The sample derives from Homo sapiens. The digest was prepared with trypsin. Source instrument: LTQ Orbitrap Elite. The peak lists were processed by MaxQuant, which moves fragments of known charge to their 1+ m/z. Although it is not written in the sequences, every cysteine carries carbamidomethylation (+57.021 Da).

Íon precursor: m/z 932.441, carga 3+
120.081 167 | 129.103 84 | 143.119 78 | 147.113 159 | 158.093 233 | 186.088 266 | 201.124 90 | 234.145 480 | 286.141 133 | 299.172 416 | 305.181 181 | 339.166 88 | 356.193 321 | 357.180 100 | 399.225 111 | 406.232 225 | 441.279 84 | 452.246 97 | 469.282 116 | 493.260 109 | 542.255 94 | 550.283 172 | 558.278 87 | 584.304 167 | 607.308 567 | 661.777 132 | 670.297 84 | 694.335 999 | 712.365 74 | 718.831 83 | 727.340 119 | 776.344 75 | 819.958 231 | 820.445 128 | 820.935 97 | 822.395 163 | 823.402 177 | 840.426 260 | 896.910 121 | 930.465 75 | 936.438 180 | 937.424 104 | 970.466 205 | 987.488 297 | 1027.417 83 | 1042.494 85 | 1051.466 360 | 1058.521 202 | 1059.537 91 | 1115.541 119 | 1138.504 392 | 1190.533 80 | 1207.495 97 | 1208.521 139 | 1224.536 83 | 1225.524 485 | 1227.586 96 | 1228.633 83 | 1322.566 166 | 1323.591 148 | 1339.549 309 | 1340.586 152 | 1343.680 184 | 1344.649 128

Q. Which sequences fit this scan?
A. NALGLDQQFAGLDLNSSDNQSGGSTASK (almost certain)

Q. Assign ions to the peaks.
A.
- imm. F, 120.081
- y1-H2O, 129.103
- y1, 147.113
- a2, 158.093
- b2, 186.088
- y2, 234.145
- internal GLD, 286.141
- b3, 299.172
- y3, 305.181
- b4-NH3, 339.166
- b4, 356.193
- internal LDQ, 357.180
- internal LGLD, 399.225
- y4, 406.232
- a5, 441.279
- b5-NH3, 452.246
- b5, 469.282
- y5, 493.260
- y6, 550.283
- b6, 584.304
- y7, 607.308
- y14-NH3++, 661.777
- y14++, 670.297
- y8, 694.335
- b7, 712.365
- y9, 822.395
- b8-NH3, 823.402
- b8, 840.426
- y10, 936.438
- b9-NH3, 970.466
- b9, 987.488
- y21++, 1042.494
- y11, 1051.466
- b10, 1058.521
- b11, 1115.541
- y12, 1138.504
- y13-H2O, 1207.495
- y13-NH3, 1208.521
- y13, 1225.524
- b12, 1228.633
- y14-NH3, 1322.566
- y14, 1339.549
- b13, 1343.680

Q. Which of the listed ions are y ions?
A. y1, y2, y3, y4, y5, y6, y7, y8, y9, y10, y11, y12, y13, y14 and y21.

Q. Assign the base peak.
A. m/z 694.335 is y8: the last 8 residues (SGGSTASK), charge 1+.

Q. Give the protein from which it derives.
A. ATP-dependent RNA helicase DDX3X (DDX3X, O00571), residues 8 to 35.